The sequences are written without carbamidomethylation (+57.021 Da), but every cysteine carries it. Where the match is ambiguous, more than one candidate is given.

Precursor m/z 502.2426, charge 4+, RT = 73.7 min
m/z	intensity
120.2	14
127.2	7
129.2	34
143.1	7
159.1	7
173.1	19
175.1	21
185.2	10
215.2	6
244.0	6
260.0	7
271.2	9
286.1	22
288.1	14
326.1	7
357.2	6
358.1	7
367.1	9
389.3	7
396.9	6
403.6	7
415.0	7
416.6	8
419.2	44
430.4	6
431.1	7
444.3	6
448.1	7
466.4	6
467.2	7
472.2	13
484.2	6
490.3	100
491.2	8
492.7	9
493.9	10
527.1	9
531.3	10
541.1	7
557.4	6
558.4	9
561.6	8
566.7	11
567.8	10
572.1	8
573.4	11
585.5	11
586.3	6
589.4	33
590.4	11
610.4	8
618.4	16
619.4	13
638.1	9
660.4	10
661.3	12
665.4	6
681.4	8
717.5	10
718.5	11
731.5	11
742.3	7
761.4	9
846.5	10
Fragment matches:
- y1 +R, 175.1
- y2 +I, 288.1
- y3 +M, 419.2
- y4 +A, 490.3
- y5 +V, 589.4
- y6 +A, 660.4
- y7 +A, 731.5
- y8 +D, 846.5
- b2 +KM, 260.0
- b3 +P, 357.2
- b4 +D, 472.2
- b5 +L, 585.5
- b7++ +NC, 430.4
- b9++ +DS, 531.3
- y2-NH3, 271.2
- b6-H2O, 681.4
- a4, 444.3
- y4 isotope, 491.2
- y5 isotope, 590.4
Proposed sequence: KMPDLNCDSVDAAVAMIR
Confidence in the match: very high, 99%
Next best: nothing close
Modified residues: only the fixed ones; Elemental formula: C82H140N24O28S3; Monoisotopic mass: 2004.9431 Da; Precursor error: -0.9 ppm; Explained intensity: 44%; Backbone bonds with an ion: 14 of 17; Observed mass: 2004.941 Da

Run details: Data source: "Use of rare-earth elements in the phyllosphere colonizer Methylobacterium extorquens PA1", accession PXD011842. The sample was sourced from Methylorubrum extorquens PA1. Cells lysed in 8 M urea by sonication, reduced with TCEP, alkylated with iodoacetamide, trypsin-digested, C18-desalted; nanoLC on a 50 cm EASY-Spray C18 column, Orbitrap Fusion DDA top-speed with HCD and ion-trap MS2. Digestion: trypsin. Spectra were recorded on Orbitrap Fusion using HCD fragmentation. Fragments were measured at unit resolution, so match them within 0.5 m/z.